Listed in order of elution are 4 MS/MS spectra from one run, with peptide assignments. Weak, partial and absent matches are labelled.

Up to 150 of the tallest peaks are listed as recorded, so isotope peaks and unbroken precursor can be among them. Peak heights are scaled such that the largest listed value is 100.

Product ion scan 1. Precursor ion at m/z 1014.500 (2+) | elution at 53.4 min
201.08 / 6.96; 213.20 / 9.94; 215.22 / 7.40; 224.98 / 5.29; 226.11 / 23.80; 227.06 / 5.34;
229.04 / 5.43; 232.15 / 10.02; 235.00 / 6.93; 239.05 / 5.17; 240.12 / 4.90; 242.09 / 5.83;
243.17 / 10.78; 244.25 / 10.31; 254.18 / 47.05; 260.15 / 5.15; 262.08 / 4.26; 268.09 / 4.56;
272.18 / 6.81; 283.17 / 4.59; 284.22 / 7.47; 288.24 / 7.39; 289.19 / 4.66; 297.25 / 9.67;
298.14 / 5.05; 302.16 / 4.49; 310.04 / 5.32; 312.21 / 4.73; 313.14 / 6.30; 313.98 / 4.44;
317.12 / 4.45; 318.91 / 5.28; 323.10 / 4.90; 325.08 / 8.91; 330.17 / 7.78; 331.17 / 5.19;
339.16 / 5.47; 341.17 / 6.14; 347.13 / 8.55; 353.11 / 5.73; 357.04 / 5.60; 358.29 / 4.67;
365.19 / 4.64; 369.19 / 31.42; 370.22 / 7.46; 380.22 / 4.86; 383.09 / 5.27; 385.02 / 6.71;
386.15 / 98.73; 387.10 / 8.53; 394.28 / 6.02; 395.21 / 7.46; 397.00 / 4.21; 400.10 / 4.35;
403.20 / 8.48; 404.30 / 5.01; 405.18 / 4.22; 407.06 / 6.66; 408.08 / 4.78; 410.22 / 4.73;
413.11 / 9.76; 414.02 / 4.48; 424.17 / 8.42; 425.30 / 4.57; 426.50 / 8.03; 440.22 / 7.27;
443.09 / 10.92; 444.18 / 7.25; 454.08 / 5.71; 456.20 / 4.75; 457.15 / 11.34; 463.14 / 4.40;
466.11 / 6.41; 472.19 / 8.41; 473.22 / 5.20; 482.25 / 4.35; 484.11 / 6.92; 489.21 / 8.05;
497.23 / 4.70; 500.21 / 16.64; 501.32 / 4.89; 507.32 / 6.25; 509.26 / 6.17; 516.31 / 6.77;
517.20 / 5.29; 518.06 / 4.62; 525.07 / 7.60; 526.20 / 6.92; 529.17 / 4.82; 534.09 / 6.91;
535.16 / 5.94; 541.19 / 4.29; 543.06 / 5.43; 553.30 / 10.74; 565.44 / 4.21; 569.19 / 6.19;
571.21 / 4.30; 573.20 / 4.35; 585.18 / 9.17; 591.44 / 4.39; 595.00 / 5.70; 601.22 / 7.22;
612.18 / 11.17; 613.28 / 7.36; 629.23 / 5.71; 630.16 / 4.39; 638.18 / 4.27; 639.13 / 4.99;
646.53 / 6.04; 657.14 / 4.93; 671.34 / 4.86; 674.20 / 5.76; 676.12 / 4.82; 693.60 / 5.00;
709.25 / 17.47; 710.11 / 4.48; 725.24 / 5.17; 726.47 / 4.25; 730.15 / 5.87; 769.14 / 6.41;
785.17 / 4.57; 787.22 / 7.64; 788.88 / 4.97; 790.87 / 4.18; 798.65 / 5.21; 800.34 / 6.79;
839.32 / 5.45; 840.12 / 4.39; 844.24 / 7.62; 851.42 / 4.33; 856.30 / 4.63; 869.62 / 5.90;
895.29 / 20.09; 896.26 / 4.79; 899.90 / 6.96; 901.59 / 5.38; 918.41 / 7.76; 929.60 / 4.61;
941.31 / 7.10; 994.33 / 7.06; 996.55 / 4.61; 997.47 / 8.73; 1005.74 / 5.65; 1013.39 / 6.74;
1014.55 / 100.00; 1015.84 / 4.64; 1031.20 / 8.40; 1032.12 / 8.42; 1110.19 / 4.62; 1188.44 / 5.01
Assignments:
* 226.11 = a3
* 232.15 = y2
* 254.18 = b3
* 369.19 = y4-NH3
* 370.22 = y4-NH3 13C
* 386.15 = y4
* 387.10 = y4 13C
* 440.22 = y5-NH3
* 457.15 = y5
* 472.19 = a5
* 482.25 = b5-H2O
* 500.21 = b5
* 501.32 = b5 13C
* 601.22 = b6
* 851.42 = y9-H2O
* 918.41 = b8
* 997.47 = y10
Sequences that fit:
  GPVMDTWMIKPDISAPGVN (0.99)

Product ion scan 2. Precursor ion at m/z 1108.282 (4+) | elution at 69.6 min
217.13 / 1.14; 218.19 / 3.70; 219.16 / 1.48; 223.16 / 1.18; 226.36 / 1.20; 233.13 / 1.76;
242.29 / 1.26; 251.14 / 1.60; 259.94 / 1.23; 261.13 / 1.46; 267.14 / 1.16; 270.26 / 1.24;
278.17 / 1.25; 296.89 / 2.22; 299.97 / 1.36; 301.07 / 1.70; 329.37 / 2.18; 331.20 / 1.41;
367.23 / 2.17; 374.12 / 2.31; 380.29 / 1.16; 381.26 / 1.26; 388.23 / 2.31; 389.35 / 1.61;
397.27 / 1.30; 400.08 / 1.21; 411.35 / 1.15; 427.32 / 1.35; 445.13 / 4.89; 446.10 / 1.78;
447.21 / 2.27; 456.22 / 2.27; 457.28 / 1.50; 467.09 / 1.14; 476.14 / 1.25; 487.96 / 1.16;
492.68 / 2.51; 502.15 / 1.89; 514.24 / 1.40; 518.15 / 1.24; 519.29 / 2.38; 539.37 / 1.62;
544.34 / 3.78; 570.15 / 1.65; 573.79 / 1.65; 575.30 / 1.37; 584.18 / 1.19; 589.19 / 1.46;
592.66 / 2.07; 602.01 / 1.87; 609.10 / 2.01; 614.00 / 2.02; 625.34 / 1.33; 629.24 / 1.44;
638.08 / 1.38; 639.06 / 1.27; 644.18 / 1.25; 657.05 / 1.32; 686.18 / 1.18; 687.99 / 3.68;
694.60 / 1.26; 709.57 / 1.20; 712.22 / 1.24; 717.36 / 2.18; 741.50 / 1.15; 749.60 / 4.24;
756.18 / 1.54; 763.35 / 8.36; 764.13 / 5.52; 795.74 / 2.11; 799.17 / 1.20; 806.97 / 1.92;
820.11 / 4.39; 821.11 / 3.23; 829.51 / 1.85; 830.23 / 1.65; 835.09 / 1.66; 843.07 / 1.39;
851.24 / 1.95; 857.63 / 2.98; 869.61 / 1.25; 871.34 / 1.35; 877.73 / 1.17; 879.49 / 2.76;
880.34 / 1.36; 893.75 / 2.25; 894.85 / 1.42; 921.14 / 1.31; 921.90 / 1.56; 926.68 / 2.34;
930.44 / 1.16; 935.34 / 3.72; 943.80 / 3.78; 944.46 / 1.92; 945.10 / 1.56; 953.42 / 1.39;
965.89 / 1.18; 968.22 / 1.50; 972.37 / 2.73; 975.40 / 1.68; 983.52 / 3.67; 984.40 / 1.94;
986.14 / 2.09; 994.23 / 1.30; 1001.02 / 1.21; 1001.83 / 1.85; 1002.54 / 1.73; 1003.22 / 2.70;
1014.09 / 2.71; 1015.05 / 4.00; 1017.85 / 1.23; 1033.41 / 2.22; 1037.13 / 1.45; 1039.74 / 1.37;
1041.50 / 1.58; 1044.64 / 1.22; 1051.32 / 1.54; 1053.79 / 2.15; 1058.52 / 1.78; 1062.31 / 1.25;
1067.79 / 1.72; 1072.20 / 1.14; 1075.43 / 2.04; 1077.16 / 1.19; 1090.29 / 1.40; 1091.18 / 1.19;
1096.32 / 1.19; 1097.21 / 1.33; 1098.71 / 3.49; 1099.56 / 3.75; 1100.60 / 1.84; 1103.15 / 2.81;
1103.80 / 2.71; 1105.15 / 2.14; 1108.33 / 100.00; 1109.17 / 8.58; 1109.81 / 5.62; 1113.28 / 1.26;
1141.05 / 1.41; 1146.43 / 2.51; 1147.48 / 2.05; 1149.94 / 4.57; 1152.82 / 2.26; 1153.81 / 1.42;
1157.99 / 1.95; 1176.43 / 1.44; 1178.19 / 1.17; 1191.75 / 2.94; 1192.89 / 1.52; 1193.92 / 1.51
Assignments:
* 218.19 = y2
* 331.20 = y3
* 388.23 = y4
* 445.13 = y5
* 446.10 = y5 13C
* 456.22 = b4
* 544.34 = y6
* 763.35 = b13++
* 820.11 = b14++
* 857.63 = y9
* 972.37 = y10
* 983.52 = b9
* 984.40 = b9 13C
* 1002.54 = y19++
* 1146.43 = b10
* 1147.48 = b10 13C
Sequences that fit:
  LADRPTTLDYIEHLFTDFFEC[Carbamidomethyl]HGDRAYGDDEAIVGGIAK with an M+2 precursor (0.99)

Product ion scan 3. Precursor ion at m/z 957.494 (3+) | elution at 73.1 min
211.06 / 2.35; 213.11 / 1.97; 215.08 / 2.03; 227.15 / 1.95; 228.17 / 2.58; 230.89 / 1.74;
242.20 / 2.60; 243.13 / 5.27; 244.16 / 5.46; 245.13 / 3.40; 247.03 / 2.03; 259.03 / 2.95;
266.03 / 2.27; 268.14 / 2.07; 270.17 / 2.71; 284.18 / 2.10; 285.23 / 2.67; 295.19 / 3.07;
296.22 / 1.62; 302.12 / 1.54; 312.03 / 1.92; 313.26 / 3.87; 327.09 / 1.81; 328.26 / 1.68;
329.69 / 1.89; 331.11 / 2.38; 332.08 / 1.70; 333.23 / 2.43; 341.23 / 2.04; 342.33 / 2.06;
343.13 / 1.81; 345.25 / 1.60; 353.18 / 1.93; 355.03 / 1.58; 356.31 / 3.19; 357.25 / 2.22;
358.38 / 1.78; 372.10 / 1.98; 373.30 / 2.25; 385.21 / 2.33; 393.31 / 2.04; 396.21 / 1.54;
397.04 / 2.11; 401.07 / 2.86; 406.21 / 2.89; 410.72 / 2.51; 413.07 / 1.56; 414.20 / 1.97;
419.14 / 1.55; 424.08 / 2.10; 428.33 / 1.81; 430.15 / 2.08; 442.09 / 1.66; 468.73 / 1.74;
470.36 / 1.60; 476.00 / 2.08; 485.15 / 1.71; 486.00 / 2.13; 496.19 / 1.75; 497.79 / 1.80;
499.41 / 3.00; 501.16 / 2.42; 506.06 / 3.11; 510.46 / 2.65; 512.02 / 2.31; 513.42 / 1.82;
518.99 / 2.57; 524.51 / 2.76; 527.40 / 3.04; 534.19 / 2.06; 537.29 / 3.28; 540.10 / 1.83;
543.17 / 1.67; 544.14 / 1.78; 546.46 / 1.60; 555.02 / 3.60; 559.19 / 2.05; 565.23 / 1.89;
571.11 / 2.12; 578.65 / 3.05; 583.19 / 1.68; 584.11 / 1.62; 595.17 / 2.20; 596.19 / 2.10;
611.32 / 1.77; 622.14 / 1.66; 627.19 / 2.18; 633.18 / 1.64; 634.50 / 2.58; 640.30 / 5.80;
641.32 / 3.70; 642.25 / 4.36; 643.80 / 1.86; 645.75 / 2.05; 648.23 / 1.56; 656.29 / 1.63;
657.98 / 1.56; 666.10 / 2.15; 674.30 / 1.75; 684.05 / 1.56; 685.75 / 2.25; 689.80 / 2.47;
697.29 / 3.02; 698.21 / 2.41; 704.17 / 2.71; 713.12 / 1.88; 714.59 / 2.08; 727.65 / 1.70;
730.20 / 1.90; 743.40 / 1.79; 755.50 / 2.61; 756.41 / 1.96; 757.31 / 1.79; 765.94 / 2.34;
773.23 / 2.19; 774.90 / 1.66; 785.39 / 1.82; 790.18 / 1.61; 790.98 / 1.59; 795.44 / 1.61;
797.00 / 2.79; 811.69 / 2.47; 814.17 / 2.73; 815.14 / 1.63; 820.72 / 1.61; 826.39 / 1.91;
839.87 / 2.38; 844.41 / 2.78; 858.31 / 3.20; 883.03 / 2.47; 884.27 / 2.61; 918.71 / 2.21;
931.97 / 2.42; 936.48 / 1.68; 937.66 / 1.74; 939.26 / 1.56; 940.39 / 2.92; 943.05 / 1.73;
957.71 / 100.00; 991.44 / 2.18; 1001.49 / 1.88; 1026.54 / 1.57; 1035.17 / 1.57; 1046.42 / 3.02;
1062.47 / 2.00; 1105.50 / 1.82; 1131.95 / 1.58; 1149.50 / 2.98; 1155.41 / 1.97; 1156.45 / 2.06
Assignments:
* 270.17 = b2
* 333.23 = y3
* 385.21 = b3
* 543.17 = y5
* 640.30 = y6
* 642.25 = b5
* 820.72 = b14++
* 1026.54 = b9
* 1046.42 = y9
* 1155.41 = b10
Sequences that fit:
  RIDPC[Carbamidomethyl]GDVLELLEEALYENPPLSVK with an M+1 precursor (0.15)
  RIDPC[Carbamidomethyl]GDVLELLEEALYEN[Deamidated]PPLSVK (0.15)

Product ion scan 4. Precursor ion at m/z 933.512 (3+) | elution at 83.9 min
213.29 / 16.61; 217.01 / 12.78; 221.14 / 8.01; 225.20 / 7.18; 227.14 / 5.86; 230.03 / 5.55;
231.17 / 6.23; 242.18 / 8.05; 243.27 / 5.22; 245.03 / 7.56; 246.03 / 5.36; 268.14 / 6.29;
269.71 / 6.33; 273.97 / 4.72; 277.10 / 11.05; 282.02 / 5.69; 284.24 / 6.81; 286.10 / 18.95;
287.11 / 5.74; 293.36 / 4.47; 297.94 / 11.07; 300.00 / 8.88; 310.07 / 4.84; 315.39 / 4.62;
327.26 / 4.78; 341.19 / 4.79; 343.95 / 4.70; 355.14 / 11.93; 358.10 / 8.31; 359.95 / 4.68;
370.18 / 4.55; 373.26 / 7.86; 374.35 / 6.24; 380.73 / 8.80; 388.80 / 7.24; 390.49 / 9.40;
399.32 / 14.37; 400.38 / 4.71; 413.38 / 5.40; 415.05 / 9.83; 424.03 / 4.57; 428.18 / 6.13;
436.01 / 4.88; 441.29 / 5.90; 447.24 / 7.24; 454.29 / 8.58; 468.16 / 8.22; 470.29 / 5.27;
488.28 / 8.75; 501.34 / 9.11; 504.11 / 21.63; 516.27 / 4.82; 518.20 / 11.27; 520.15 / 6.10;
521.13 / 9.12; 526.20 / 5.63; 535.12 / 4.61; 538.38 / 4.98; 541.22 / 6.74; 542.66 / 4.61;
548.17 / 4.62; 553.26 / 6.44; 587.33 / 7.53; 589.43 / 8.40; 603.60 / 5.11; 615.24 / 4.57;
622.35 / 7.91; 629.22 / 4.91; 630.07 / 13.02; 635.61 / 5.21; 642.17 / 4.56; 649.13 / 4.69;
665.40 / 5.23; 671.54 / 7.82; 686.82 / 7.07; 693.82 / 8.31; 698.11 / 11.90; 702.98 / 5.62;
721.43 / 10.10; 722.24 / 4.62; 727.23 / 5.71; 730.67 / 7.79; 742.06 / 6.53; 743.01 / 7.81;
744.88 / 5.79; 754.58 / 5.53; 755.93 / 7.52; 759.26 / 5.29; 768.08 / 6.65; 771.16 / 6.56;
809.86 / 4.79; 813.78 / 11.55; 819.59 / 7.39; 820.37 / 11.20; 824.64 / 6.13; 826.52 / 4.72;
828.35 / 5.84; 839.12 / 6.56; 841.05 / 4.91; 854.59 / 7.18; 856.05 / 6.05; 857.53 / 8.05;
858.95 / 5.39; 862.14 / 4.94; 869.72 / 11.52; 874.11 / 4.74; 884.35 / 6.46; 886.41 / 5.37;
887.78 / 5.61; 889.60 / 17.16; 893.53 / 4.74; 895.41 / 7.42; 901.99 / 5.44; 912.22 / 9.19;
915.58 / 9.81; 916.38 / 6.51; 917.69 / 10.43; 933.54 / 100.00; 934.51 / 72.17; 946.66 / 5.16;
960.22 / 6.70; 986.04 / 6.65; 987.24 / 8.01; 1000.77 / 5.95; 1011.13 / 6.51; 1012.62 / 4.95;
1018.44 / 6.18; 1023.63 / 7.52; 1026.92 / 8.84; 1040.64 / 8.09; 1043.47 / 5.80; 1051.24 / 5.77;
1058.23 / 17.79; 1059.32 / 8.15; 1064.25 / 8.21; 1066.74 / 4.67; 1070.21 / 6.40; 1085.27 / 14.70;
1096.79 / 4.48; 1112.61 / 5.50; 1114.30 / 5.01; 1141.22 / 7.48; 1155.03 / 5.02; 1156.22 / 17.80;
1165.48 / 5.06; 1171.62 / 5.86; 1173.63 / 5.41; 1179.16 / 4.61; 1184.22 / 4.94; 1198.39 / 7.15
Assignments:
* 268.14 = b3-H2O
* 286.10 = b3
* 399.32 = b4
* 400.38 = b4 13C
* 518.20 = y5
* 693.82 = y14++
* 1141.22 = b23++
* 1171.62 = y12
Sequences that fit:
  TAILIDDIIDTAGTITLAAN[Deamidated]ALVENGAK (0.55)
  TAILIDDIIDTAGTITLAANALVENGAK with an M+1 precursor (0.15)
  TAILIDDIIDTAGTITLAANALVEN[Deamidated]GAK (0.05)

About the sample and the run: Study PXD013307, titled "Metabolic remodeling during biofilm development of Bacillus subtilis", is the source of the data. The sample is from Bacillus subtilis subsp. subtilis NCIB 3610 = ATCC 6051 = DSM 10. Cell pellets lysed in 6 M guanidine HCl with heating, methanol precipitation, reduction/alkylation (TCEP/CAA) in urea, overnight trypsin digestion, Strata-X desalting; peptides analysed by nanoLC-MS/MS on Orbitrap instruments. Proteolysis: trypsin. The fragmentation method was HCD. Fragment masses are of low resolution, good to about 0.5 m/z.